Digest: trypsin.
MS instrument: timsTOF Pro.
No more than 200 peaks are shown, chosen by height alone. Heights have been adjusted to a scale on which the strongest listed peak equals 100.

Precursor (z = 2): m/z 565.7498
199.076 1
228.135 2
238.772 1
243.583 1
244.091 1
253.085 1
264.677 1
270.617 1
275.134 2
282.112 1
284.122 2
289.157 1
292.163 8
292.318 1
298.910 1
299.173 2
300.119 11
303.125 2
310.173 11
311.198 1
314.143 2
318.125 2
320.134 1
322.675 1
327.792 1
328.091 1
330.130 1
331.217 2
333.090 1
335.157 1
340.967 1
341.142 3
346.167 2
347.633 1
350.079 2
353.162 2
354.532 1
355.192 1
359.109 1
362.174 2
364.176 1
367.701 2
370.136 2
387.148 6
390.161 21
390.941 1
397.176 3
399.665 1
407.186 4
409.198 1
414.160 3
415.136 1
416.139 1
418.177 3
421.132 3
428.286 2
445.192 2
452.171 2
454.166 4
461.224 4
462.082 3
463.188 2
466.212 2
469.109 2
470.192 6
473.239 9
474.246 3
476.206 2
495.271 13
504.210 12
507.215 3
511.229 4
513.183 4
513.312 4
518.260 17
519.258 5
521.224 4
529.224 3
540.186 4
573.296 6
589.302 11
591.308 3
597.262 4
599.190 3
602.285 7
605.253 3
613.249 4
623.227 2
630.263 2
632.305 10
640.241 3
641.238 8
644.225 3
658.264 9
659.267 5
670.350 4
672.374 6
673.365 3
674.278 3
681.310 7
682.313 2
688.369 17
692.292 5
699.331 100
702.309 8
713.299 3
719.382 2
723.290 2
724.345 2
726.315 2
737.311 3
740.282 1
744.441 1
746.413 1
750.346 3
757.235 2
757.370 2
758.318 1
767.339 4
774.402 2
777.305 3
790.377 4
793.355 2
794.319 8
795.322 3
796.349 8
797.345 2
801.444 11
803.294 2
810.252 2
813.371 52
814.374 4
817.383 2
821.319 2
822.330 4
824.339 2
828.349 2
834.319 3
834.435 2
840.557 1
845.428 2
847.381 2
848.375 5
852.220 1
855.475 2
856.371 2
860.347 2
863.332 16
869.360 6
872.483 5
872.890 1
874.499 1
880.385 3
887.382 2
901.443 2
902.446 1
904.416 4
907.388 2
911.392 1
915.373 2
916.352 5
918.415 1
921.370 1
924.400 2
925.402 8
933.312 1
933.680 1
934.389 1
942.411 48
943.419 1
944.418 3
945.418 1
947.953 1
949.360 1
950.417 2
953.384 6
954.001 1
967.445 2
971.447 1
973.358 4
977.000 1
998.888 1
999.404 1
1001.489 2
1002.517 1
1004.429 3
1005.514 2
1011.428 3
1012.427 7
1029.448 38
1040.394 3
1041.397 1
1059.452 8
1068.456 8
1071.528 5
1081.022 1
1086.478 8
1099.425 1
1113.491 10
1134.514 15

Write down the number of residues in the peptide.
A total of 9 residues.

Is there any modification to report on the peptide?
No, none to report.

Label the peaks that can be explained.
310.173 is y2 +KY, 473.239 is y3 +Y, 602.285 is y4 +E, 699.331 is y5 +P, 813.371 is y6 +N, 407.186 is y6++, 942.411 is y7 +E, 1029.448 is y8 +S, 318.125 is b3 +TSE, 529.224 is b5 +NP, 658.264 is b6 +E, 821.319 is b7 +Y, 292.163 is y2-H2O, 681.310 is y5-H2O, 796.349 is y6-NH3, 924.400 is y7-H2O, 925.402 is y7-NH3, 1011.428 is y8-H2O, 1012.427 is y8-NH3, 300.119 is b3-H2O, 414.160 is b4-H2O, 415.136 is b4-NH3, 640.241 is b6-H2O, 641.238 is b6-NH3, 466.212 is b8-H2O++, 244.091 is internal EN, 341.142 is internal ENP, 390.161 is internal PEY, 518.260 is internal PEYK, 474.246 is y3 M+1, 659.267 is b6 M+1, 682.313 is y5-H2O M+1, 814.374 is y6 M+1, 943.419 is y7 M+1

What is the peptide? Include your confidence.
TSENPEYKY
How sure: almost certain, 99%

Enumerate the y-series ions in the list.
y2, y3, y4, y5, y6, y7 and y8.

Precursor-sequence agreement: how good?
We calculate m/z 565.7537, so the error is -6.8 ppm.

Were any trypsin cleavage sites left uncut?
The peptide has 1, after K8.